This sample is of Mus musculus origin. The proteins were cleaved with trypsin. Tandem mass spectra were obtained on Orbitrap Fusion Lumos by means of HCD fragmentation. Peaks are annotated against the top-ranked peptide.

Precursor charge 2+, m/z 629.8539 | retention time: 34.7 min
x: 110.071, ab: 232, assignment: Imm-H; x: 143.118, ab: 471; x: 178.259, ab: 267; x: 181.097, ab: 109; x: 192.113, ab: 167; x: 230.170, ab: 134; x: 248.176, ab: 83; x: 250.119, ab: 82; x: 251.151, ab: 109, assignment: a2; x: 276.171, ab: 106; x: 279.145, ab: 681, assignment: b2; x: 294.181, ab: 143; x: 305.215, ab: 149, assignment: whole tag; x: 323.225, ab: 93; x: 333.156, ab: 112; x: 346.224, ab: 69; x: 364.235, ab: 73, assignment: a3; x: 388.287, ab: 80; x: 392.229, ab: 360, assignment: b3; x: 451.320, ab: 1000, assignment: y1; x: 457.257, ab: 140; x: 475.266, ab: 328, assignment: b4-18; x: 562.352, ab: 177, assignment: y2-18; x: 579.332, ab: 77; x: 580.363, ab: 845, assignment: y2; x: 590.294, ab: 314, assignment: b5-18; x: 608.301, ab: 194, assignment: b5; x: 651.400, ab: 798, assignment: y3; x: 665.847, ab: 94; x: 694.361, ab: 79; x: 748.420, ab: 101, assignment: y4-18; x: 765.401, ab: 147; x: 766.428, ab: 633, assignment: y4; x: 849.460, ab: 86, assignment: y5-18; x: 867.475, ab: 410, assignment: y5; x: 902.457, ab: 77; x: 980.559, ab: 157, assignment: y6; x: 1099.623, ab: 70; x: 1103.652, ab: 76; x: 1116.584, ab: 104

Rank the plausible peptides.
1. [Acetyl]-VHLTDAEK[TMTpro], probability 99%

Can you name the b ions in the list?
b2, b3 and b5.

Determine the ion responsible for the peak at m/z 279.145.
That's b2 at m/z 279.145, in other words the first 2 residues (VH), charge 1+.